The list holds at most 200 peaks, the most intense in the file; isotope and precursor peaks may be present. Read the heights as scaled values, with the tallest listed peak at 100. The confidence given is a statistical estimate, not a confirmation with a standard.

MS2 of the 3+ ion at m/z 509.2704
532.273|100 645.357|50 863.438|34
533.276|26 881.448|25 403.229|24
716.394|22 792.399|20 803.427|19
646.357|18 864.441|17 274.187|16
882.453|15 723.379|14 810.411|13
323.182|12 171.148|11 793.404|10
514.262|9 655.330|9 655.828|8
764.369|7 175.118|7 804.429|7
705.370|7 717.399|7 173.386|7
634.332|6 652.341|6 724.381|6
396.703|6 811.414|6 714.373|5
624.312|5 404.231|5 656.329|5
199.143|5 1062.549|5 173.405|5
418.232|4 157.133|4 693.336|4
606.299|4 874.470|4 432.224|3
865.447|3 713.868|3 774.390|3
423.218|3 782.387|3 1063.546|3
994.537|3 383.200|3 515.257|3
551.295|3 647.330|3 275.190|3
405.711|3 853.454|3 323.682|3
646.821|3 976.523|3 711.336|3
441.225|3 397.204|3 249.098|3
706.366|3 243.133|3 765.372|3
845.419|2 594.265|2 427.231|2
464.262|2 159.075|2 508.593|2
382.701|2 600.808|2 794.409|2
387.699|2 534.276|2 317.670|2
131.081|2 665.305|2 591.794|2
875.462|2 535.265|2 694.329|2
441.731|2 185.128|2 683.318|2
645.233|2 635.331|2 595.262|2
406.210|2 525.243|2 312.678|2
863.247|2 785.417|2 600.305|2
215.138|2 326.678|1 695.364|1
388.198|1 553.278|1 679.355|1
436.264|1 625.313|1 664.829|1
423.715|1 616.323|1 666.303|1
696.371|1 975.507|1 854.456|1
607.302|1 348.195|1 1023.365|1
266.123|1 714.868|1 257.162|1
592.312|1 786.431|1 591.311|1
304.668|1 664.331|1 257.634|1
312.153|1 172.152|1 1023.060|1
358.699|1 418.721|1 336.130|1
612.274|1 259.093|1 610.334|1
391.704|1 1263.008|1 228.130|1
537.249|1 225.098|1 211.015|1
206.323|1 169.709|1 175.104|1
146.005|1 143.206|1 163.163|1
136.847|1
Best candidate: VVQHSTASAIEEVR
Match confidence: confident
Close rivals: n/a
Modifications: none
Formula: C64H108N20O23
Calculated mass: 1524.7896 Da
Mass error: -0.2 ppm
Intensity explained: 83%
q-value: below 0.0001
Precursor neutral mass: 1524.789 Da
Peak assignments: 131.081 [internal-AS-CO] | 157.133 [internal-AI-CO] | 159.075 [internal-AS] | 171.148 [a(2)] | 172.152 [a(2) 13C] | 175.118 [y(1)] | 185.128 [internal-AI] | 199.143 [b(2)] | 215.138 [internal-IE-CO] | 225.098 [internal-HS] | 243.133 [internal-IE] | 257.162 [y(2)-NH3] | 257.634 [y(4)-H2O++] | 259.093 [internal-EE] | 266.123 [internal-QH] | 274.187 [y(2)] | 275.190 [y(2) 13C] | 317.670 [b(6)-H2O++] | 323.182 [y(5)++] | 323.682 [y(5)++ 13C] | 326.678 [b(6)++] | 358.699 [y(6)++] | 396.703 [b(8)-H2O++] | 397.204 [b(8)-H2O++ 13C] | 403.229 [y(3)] | 404.231 [y(3) 13C] | 405.711 [b(8)++] | 406.210 [b(8)++ 13C] | 432.224 [b(9)-H2O++] | 436.264 [a(4)] | 441.225 [b(9)++] | 441.731 [b(9)++ 13C] | 464.262 [b(4)] | 514.262 [y(4)-H2O] | 532.273 [y(4)] | 533.276 [y(4) 13C] | 534.276 [y(4) 13C2] | 551.295 [b(5)] | 553.278 [b(11)-H2O++] | 591.794 [y(11)-NH3++] | 600.305 [y(11)++] | 600.808 [y(11)++ 13C] | 634.332 [b(6)-H2O] | 635.331 [b(6)-H2O 13C] | 645.357 [y(5)] | 646.357 [y(5) 13C] | 652.341 [b(6)] | 655.330 [y(12)-H2O++] | 655.828 [y(12)-H2O++ 13C] | 656.329 [y(12)-H2O++ 13C2] | 664.331 [y(12)++] | 664.829 [y(12)++ 13C] | 705.370 [b(7)-H2O] | 713.868 [y(13)++] | 714.373 [y(13)++ 13C] | 716.394 [y(6)] | 717.399 [y(6) 13C] | 723.379 [b(7)] | 724.381 [b(7) 13C] | 785.417 [y(7)-H2O] | 792.399 [b(8)-H2O] | 793.404 [b(8)-H2O 13C] | 794.409 [b(8)-H2O 13C2] | 803.427 [y(7)] | 804.429 [y(7) 13C] | 810.411 [b(8)] | 811.414 [b(8) 13C] | 853.454 [a(9)] | 854.456 [a(9) 13C] | 863.438 [b(9)-H2O] | 864.441 [b(9)-H2O 13C] | 865.447 [b(9)-H2O 13C2] | 874.470 [y(8)] | 881.448 [b(9)] | 882.453 [b(9) 13C] | 975.507 [y(9)] | 976.523 [b(10)-H2O] | 994.537 [b(10)] | 1062.549 [y(10)] | 1063.546 [y(10) 13C]

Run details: The analysed material came from Ferrimicrobium acidiphilum DSM 19497. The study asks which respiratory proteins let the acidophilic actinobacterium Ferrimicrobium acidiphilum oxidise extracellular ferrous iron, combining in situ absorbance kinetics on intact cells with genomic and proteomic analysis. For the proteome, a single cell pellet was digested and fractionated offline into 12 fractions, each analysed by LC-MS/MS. Recorded for this sample: run type: fraction series; strain: DSM 19497; material: cells; fraction: basic reverse phase fraction 05. Digestion of the proteins employed trypsin. Mass spectrometer: Orbitrap Fusion. Fragmentation method: HCD.